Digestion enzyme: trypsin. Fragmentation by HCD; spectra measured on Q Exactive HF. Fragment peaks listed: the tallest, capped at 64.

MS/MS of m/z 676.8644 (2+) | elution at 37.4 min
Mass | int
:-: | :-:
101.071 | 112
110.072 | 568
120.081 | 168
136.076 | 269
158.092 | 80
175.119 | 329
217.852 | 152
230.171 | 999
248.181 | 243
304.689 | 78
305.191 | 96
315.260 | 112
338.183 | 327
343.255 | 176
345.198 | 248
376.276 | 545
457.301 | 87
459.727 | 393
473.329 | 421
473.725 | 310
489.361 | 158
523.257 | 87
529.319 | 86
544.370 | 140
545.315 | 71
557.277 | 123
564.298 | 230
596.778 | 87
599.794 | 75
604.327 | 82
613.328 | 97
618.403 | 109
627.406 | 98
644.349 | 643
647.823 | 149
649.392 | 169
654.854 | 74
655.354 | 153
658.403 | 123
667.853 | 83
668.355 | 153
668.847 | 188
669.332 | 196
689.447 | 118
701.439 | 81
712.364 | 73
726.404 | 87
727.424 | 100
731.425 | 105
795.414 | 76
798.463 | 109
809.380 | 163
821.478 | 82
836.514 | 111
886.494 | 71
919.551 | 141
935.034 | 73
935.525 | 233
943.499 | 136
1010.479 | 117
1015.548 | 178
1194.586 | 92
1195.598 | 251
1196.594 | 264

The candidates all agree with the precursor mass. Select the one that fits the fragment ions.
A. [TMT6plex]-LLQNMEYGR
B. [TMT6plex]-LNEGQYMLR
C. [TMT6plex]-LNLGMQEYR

[TMT6plex]-LNLGMQEYR, listed as C.

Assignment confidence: very high, 99%
Matched peaks: {"101.07": "imm Q", "136.08": "imm Y", "158.09": "y1-NH3", "175.12": "y1", "230.17": "intact tag", "315.26": "a1", "338.18": "y2", "343.26": "b1", "457.30": "b2", "627.41": "b4", "667.85": "precursor-H2O++", "668.36": "precursor-NH3++", "886.49": "b6", "1010.48": "y8", "1015.55": "b7"}